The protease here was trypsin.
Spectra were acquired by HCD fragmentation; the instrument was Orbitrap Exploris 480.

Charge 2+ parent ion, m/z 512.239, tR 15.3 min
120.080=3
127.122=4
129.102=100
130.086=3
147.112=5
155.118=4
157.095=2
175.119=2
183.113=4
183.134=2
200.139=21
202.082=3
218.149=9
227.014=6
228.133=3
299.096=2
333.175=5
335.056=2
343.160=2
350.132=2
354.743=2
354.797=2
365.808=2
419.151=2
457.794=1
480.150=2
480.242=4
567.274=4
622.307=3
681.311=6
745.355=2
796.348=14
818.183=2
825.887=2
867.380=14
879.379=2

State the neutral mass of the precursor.
1022.463 Da, where the mass equals 2 times (m/z − 1.00728).

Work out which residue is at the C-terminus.
K, that is, lysine.

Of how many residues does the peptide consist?
Number of residues: 9.

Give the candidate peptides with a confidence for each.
{"[+57.0215]-VADNSFDAK": 0.85}

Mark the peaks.
y1 147.112
y2 218.149
y3 333.175
y4 480.242
y5 567.274
y6 681.311
y7 796.348
y8 867.380
b1 157.095
b2 228.133
b3 343.160
y1-NH3 130.086
a1 129.102
a2 200.139
int. NS 202.082
int. SFD 350.132
immonium F 120.080

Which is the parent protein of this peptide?
Nucleolar and coiled-body phosphoprotein 1 (NOLC1, Q14978), residues 639 to 647.

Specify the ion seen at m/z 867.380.
The peak at m/z 867.380 is assigned to y8, which represents the last 8 residues (ADNSFDAK), charge 1+.

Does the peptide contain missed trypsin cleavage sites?
The peptide contains none.

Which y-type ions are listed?
y1, y2, y3, y4, y5, y6, y7 and y8.